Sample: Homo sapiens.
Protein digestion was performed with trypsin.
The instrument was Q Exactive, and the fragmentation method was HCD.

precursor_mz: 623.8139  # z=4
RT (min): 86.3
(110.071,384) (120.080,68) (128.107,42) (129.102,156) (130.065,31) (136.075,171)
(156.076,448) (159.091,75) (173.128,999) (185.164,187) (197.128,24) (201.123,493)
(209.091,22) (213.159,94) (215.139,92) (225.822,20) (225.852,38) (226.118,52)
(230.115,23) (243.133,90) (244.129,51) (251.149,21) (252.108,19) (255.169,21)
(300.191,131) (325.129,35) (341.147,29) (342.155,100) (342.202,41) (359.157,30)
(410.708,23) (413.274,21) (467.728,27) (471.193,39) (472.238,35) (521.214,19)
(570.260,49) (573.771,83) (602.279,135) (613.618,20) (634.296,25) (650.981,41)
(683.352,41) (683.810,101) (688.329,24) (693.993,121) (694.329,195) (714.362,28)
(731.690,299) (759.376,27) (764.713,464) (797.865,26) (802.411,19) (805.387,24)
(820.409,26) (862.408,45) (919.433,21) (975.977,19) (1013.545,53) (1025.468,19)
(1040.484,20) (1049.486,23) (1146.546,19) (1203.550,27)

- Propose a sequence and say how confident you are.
    SLVIELDKDLYGPDNHLVEWH: confident

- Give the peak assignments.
    110.071 imm. H
  136.075 imm. Y
  156.076 y_1
  159.091 imm. W
  173.128 a_2
  185.164 int LV-CO
  201.123 b_2
  213.159 int LV
  215.139 int IE-CO
  243.133 int IE
  244.129 int DK
  251.149 int HL
  252.108 int NH
  300.191 b_3
  342.155 y_2
  342.202 int VIE
  359.157 int DKD
  410.708 y_6++
  413.274 b_4
  467.728 y_7++
  471.193 y_3
  472.238 int LDKD
  570.260 y_4
  573.771 y_9++
  602.279 y_10++
  650.981 y_16+++
  683.352 y_5
  683.810 y_11++
  693.993 y_17+++
  694.329 y_17+++ isotope
  731.690 y_18+++
  764.713 y_19+++
  797.865 y_13++
  802.411 y_20+++
  820.409 y_6
  919.433 y_15++
  975.977 y_16++
  1013.545 b_9
  1040.484 y_17++
  1049.486 y_8
  1203.550 y_10

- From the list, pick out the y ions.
  y1, y2, y3, y4, y5, y6, y7, y8, y9, y10, y11, y13, y15, y16, y17, y18, y19 and y20.